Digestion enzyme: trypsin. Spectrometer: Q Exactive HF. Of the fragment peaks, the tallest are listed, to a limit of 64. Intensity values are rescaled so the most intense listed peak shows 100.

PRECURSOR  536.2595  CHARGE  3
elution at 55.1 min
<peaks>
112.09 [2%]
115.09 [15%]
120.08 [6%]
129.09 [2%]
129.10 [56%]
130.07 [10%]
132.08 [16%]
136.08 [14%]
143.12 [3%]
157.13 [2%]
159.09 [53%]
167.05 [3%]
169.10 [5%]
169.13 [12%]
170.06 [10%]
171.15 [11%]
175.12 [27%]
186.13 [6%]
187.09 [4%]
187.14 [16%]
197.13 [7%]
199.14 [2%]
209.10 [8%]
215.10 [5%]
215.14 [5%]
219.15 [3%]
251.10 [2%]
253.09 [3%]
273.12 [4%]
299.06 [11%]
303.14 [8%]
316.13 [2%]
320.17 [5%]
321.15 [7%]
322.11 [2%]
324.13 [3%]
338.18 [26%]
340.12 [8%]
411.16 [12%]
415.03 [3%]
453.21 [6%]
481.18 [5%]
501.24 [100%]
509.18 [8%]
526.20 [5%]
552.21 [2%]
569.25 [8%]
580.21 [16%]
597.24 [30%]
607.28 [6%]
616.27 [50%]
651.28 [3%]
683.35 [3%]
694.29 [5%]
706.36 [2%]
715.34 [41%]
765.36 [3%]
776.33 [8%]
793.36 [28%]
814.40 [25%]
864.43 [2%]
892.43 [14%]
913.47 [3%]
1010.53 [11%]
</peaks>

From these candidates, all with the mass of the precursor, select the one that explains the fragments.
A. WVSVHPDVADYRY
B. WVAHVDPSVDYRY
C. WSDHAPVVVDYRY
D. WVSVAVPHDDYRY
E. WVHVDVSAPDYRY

The answer is WSDHAPVVVDYRY, option C. Count the b and y ions that match: 4 for A, 5 for B, 12 for C, 3 for D and 3 for E.

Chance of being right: 0.99
Marked peaks: 501.24 is y(3), 159.09 is immonium W, 616.27 is y(4), 715.34 is y(5), 597.24 is b(5), 793.36 is b(7), 338.18 is y(2), 814.40 is y(6), 892.43 is b(8), 136.08 is immonium Y, 169.13 is int. PV-CO, 411.16 is int. SDHA, 1010.53 is y(8), 171.15 is int. VV-CO, 340.12 is int. SDH, 569.25 is a(5), 209.10 is int. HA, 321.15 is y(2)-NH3, 197.13 is int. PV, 526.20 is b(4), 694.29 is b(6), 169.10 is int. AP, 320.17 is y(2)-H2O, 215.10 is int. VD, 913.47 is y(7), 324.13 is int. DHA, 253.09 is int. DH, 765.36 is a(7), 864.43 is a(8), 112.09 is immonium R-NH3, 199.14 is int. VV, 322.11 is int. SDH-H2O